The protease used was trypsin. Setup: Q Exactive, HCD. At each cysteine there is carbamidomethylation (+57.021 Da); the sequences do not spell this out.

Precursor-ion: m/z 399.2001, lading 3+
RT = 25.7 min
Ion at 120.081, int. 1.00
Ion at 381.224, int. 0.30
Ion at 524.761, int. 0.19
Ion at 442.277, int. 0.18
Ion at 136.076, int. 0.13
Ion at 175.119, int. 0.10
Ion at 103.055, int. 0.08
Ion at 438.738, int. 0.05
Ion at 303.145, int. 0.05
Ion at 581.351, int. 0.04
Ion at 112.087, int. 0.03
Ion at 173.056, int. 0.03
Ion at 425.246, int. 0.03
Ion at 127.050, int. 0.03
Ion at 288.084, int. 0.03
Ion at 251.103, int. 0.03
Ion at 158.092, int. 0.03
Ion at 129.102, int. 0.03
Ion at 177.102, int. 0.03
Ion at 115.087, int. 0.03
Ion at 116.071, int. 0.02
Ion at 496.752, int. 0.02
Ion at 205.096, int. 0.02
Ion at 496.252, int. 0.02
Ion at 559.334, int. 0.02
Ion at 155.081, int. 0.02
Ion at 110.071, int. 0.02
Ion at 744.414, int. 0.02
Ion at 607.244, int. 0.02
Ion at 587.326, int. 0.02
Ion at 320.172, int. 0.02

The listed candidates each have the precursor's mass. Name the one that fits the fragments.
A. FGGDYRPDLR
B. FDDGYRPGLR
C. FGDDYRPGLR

C.

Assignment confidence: 99%
Labelled peaks:
imm. R-17 112.09
imm. F 120.08
imm. Y 136.08
internal-PG 155.08
y1-17 158.09
internal-GD 173.06
y1 175.12
a2 177.10
b2 205.10
internal-GDD 288.08
internal-YR 320.17
y6^2+ 381.22
y4-17 425.25
y7^2+ 438.74
y4 442.28
y8^2+ 496.25
y8^2+ isotope 496.75
y9^2+ 524.76
y5-17 581.35
y6-17 744.41